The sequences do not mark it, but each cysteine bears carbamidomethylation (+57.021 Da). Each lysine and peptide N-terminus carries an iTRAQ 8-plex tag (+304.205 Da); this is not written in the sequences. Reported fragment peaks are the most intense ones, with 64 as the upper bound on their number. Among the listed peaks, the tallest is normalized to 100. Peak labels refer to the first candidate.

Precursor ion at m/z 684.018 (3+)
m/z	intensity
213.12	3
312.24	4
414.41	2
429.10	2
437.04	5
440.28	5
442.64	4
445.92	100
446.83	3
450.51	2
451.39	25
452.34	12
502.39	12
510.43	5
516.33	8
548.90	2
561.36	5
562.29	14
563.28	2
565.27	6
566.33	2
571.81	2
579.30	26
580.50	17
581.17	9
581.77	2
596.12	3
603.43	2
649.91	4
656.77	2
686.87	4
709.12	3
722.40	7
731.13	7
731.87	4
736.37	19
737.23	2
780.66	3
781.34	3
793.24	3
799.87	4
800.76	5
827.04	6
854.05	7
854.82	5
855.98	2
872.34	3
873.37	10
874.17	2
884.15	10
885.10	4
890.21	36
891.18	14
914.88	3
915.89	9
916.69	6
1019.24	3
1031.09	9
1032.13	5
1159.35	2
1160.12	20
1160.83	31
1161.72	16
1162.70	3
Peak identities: 451.39 is y1; 579.30 is y2; 793.24 is y4; 890.21 is y5; 445.92 is y5++; 510.43 is y6++; 799.87 is y11++; 565.27 is b2; 884.15 is b5; 1031.09 is b6; 516.33 is b6++; 1160.12 is b7; 581.17 is b7++; 686.87 is b9++; 736.37 is b10++; 562.29 is y2-NH3; 872.34 is y5-H2O; 873.37 is y5-NH3; 563.28 is y2-NH3 isotope; 566.33 is b2 isotope; 885.10 is b5 isotope; 891.18 is y5 isotope; 1032.13 is b6 isotope
Suggested sequence: M[+15.9949]IDM[+15.9949]GFEPDVQK - 99%
PTMs: oxidation on M1 and oxidation on M4 | Formula: C75[13C]14H144N20[15N]2O28S2 | Calculated monoisotopic mass: 2049.0372 Da | Cleavages seen: 9 of 11 | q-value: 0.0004 | From protein: Probable ATP-dependent RNA helicase DDX23 (Ddx23, A6KC96) | Position in protein: 553-564 | Measured neutral mass: 2049.032 Da | Order not shown by the fragments: D3-G5

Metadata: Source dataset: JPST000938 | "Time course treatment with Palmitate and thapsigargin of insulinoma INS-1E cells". Sample: Rattus rattus. Protein cleavage by trypsin. Mass spectrometer LTQ Orbitrap Velos, fragmentation CID. Fragment tolerance: 0.5 m/z.